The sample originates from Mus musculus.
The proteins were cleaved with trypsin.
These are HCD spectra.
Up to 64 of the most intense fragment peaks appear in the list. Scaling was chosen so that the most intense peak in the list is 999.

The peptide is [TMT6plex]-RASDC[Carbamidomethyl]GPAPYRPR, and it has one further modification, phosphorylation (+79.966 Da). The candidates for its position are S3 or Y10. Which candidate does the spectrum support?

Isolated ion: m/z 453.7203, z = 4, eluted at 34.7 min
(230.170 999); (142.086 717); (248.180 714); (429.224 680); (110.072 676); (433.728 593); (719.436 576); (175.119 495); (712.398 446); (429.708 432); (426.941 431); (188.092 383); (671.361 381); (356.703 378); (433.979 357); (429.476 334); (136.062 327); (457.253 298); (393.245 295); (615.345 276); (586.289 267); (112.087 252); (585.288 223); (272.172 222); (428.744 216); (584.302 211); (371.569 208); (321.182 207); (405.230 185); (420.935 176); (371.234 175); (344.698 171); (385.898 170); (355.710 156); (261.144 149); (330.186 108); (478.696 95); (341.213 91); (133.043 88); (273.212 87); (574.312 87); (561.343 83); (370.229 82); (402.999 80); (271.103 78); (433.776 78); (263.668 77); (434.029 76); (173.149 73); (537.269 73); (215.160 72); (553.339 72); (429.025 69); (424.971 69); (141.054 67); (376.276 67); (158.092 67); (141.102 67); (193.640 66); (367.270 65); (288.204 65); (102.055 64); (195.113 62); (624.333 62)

Site assignment: S3 ([TMT6plex]-RAS[Phospho]DC[Carbamidomethyl]GPAPYRPR). S3, not Y10, is consistent with y5^2+ at 344.698, y7^2+ at 428.744 and y8^2+ at 457.253.

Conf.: high
Annotated peaks: 112.09: imm R-NH3; 133.04: imm C(cam); 158.09: y1-NH3; 175.12: y1; 193.64: b1^2+; 230.17: whole tag; 263.67: b3-H3PO4^2+; 272.17: y2; 321.18: b4-H3PO4^2+; 344.70: y5^2+; 428.74: y7^2+; 429.22: precursor-H3PO4^4+; 429.48: precursor-H3PO4^4+ M+1; 429.71: b6-H3PO4^2+; 457.25: y8^2+; 478.70: b6^2+; 537.27: y9^2+; 574.31: y4-NH3; 671.36: y5-NH3